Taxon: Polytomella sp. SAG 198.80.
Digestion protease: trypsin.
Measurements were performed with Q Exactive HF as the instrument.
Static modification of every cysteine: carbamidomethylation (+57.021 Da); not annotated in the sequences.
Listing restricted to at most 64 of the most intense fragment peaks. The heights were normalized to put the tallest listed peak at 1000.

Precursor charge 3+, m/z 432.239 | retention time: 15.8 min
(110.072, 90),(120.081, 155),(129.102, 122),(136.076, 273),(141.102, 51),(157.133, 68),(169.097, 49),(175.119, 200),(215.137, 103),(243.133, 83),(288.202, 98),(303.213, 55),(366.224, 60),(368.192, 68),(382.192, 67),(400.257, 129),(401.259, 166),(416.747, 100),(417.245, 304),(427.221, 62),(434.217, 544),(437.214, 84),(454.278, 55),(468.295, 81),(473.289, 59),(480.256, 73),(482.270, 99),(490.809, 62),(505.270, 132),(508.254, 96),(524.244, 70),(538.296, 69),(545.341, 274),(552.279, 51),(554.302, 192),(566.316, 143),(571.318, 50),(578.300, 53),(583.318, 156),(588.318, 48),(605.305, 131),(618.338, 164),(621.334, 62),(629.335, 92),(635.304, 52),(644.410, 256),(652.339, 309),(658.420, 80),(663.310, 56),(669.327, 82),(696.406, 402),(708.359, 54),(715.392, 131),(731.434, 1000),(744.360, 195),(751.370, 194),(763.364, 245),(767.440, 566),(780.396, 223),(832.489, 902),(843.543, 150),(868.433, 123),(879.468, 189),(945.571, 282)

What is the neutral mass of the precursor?
The value is 1293.695 Da, the product of (m/z − 1.00728) and 3.

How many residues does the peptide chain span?
11 amino acid residues.

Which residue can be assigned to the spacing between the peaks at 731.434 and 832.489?
Between the peaks lies a gap of 101.055, matching threonine (T), for which the residue mass is 101.048.

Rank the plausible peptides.
YGEITSVKIER, 0.99

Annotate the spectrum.
imm(Y): 136.08
y1: 175.12
y6++: 366.22
y7++: 416.75
y3: 417.25
y8++: 473.29
y4: 545.34
b10-NH3++: 552.28
y10++: 566.32
y5: 644.41
y6: 731.43
y7: 832.49
y8: 945.57

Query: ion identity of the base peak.
The peak at m/z 731.434 belongs to y6, i.e. the last 6 residues (SVKIER), charge 1+.

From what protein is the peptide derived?
Polyadenylate-binding protein (PPAR00522_LOCUS1012, A0A7S0UN68, Polytomella parva), residues 240 to 250; the same sequence is also encoded elsewhere (other genes: 3).

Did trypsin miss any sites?
Yes: after K8 (1 in all).